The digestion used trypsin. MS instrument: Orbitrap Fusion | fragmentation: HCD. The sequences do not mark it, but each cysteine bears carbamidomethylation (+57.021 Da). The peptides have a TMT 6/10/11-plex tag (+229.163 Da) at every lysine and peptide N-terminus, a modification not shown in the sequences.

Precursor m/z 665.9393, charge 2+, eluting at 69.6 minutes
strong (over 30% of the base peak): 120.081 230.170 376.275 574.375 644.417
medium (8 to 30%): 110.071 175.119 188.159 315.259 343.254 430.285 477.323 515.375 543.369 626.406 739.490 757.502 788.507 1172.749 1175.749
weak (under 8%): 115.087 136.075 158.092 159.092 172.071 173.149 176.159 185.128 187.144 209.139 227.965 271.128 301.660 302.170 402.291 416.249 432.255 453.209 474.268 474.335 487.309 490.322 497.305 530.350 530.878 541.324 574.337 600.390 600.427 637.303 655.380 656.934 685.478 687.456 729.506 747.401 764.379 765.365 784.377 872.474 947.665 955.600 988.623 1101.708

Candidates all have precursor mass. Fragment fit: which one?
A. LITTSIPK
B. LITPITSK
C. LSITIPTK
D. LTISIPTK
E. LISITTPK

C, sequence LSITIPTK.

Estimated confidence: 99%
Assigned peaks:
230.170: cleaved tag
302.170: internal-SIT
315.259: a1+
343.254: b1+
376.275: y1+
402.291: a2+
430.285: b2+
477.323: y2+
515.375: a3+
543.369: b3+
574.375: y3+
626.406: b4-H2O+
644.417: b4+
656.934: parent-H2O++
687.456: y4+
729.506: a5+
739.490: b5-H2O+
757.502: b5+
788.507: y5+
955.600: b7+
988.623: y7+